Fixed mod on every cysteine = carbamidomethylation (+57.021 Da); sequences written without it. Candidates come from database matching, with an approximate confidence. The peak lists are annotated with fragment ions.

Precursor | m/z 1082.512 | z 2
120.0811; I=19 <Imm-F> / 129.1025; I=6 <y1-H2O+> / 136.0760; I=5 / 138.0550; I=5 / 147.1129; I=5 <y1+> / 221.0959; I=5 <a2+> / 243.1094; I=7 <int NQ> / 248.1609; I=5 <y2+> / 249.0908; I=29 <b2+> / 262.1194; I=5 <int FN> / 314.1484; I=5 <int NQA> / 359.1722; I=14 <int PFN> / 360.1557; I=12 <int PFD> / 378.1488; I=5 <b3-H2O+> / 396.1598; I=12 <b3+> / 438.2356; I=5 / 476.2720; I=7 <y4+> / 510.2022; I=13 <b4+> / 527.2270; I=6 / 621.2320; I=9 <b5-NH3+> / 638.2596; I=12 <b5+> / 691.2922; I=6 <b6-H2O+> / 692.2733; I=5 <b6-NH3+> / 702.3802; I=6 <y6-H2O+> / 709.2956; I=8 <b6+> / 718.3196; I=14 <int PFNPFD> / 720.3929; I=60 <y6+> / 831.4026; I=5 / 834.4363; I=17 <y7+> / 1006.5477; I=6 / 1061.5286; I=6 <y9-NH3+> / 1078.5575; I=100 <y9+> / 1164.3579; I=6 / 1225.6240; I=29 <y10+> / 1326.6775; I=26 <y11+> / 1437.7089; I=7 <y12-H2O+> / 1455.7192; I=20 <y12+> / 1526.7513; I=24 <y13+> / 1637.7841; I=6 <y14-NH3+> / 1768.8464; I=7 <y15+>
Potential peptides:
- M[Oxidation]TFNQAETFPFNPFDLTK, probability 0.99
Chemical formula: C100H142N22O30S
Backbone bonds with an ion: 13 of 17
Protein: Catalase (CAT, P04040)
Position in protein: 284-301
Organism: Homo sapiens
Precursor neutral mass: 2163.009 Da
Order not fixed by the main ion series: M1-T2, P10-F11, P13-F14, D15-L16

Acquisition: The sample was sourced from Homo sapiens. Recorded for this sample: material: stimulated saliva; extract: LysC and trypsin digest; method: nano-LC C18 reversed phase, Q Exactive HF, top12 DDA HCD. The spectra were recorded with HCD fragmentation.